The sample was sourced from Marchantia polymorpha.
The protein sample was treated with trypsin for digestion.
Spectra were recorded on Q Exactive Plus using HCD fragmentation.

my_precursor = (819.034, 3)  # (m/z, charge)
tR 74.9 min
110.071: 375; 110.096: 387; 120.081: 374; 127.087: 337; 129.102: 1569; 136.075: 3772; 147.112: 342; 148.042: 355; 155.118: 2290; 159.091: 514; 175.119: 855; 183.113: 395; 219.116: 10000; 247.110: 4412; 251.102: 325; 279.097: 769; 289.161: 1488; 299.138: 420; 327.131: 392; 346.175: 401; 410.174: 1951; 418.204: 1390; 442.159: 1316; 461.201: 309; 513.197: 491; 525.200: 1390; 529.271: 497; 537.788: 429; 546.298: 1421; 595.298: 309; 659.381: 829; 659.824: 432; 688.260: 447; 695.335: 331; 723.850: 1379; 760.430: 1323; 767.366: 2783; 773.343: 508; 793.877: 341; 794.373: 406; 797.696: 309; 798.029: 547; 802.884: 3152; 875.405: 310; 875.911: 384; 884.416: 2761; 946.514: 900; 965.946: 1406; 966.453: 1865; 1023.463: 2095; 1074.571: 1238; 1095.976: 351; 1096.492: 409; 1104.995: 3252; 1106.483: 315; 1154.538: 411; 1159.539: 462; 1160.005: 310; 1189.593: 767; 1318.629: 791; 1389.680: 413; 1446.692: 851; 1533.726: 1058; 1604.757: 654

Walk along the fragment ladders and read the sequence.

From precursor m/z 819.034 and charge 3+, the neutral mass comes to 2454.080 Da.

y ladder as read from the C-terminus, with water plus a proton (19.018) as the base:
y1 175.119: +156.101 = R
y2 289.161: +114.042 = N
y3 418.204: +129.043 = E
y4 546.298: +128.094 = K
y5 659.381: +113.083 = L/I
y6 760.430: +101.049 = T
y7 946.514: +186.084 = W
y8 1074.571: +128.057 = Q
y9 1189.593: +115.022 = D
y10 1318.629: +129.036 = E
y11 1389.680: +71.051 = A
y12 1446.692: +57.012 = G
y13 1533.726: +87.034 = S
y14 1604.757: +71.031 = A
Step from the last y ion to MH+: 850.33 = a gap, left open

b ladder from the N-terminus, baseline proton = 1.007:
b2 247.110: +246.103 = tentatively M(+15.99) + V, order unknown
b3 410.174: +163.064 = Y
b4 525.200: +115.026 = D
b5 688.260: +163.060 = Y

From b 688.260, y 1604.757 and the neutral mass: 163.08 = Y

Partial sequence: <246.103>YDYYASGAEDQWTLKENR. L stands for leucine or isoleucine, which have the same mass.

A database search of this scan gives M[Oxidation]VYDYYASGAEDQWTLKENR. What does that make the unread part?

The gap of 246.103 is M[Oxidation]V, calculated 246.104.
Calculated mass 2454.080 Da; observed 2454.080 Da.

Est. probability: 99%
Peaks accounted for: 219.116 a2; 247.110 b2; 136.075 imm(Y); 1104.995 y18^2; 802.884 y14^2; 767.366 y13^2; 884.416 y15^2; 1023.463 y17^2; 410.174 b3; 966.453 y16^2 iso1; 289.161 y2; 546.298 y4; 965.946 y16^2; 418.204 y3; 525.200 b4; 723.850 y12^2; 760.430 y6; 442.159 int YDY; 1074.571 y8; 1533.726 y13; 946.514 y7; 175.119 y1; 1446.692 y12; 659.381 y5; 1318.629 y10; 279.097 int YD; 1189.593 y9; 1604.757 y14; 798.029 p-64^3 iso1; 159.091 imm(W); 529.271 y4-17; 513.197 int DYYA; 688.260 b5; 659.824 y10^2; 537.788 y8^2; 299.138 int YY-28; 1389.680 y11; 1154.538 y19^2; 794.373 y14-17^2; 346.175 b3-64; 183.113 b2-64; 327.131 int YY; 875.911 y15-17^2; 1095.976 y18-18^2; 793.877 y14-18^2; 695.335 y11^2; 251.102 int YD-28; 875.405 y15-18^2; 595.298 y9^2; 461.201 b4-64; 797.696 p-64^3